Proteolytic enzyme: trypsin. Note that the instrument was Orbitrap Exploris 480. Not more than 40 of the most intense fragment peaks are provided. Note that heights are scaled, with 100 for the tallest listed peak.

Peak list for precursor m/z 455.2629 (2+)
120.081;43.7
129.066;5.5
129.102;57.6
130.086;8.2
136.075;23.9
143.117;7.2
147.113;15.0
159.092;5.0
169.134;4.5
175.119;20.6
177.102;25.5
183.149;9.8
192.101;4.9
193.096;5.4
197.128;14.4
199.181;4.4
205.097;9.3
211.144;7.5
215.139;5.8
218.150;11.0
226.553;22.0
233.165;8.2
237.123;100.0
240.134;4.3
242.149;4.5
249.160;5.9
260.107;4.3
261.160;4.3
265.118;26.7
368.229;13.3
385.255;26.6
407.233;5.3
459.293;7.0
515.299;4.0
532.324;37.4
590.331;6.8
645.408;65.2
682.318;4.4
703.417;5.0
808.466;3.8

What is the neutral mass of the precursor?
Subtract 1.00728 from the m/z and multiply the result by 2: 908.511 Da.

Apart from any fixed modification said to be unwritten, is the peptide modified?
Modifications to report: none.

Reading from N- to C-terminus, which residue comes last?
Arginine, written R.

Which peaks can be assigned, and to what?
120.081: imm F
136.075: imm Y
175.119: y1+
183.149: int PI-CO
211.144: int PI
233.165: int IF-CO
237.123: a2+
261.160: int IF
265.118: b2+
368.229: y3-NH3+
385.255: y3+
515.299: y4-NH3+
532.324: y4+
645.408: y5+
808.466: y6+

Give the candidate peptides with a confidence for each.
TYIFPIR
Assignment confidence: high
Next best: none found

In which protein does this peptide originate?
ABC-type dipeptide transport system, periplasmic component (Ferpe_0304, H9UAA2), residues 91 to 97 (shared; other genes: 1).

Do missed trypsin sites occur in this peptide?
No site was missed.

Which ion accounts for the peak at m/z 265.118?
m/z 265.118 = b2+; the first 2 residues (TY), charge 1+.